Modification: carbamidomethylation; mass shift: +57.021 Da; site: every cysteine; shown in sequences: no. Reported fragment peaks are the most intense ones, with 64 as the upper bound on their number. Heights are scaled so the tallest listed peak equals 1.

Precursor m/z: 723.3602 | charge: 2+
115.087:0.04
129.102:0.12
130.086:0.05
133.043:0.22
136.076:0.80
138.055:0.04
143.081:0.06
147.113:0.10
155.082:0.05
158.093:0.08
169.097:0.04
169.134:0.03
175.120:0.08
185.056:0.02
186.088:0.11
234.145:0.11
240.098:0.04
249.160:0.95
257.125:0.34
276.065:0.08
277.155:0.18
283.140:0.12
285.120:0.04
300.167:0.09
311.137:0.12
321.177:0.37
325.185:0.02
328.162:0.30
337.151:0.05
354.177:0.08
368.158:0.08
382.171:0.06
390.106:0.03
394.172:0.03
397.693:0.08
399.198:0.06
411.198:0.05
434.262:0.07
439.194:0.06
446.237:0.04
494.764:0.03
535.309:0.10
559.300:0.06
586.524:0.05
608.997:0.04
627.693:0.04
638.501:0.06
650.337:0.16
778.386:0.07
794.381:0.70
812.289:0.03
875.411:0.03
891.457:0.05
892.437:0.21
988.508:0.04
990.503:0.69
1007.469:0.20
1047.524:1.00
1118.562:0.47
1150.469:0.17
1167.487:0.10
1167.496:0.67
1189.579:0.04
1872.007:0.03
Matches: {"AANAAGPVPNSYGTR": "99%"}
PTMs: none
Monoisotopic mass: 1444.7059 Da
Precursor mass error: -0.0 ppm
Matched intensity: 51%
Bond coverage: 7 of 14
From protein: Chaperone protein DNAJ, putative (Tb10.61.1940, Q388D1)
Measured neutral mass: 1444.706 Da
Marked peaks: 175.120: y1, 794.381: y7, 397.693: y7 2+, 990.503: y9, 1047.524: y10, 1118.562: y11, 143.081: b2, 257.125: b3, 328.162: b4, 399.198: b5, 158.093: y1-NH3, 240.098: b3-NH3, 311.137: b4-NH3, 382.171: b5-NH3, 439.194: b6-NH3, 115.087: a2, 300.167: a4, 155.082: internal GP, 186.088: internal AN, 325.185: internal AGPV, 136.076: imm Y

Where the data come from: Sample source (organism): Trypanosoma brucei. Sample conditions: material: cells; time: bloodstream form. Proteins were subjected to digestion with trypsin. The instrument was Q Exactive. Where isotope peaks gave a fragment's charge, it was converted to its singly charged m/z.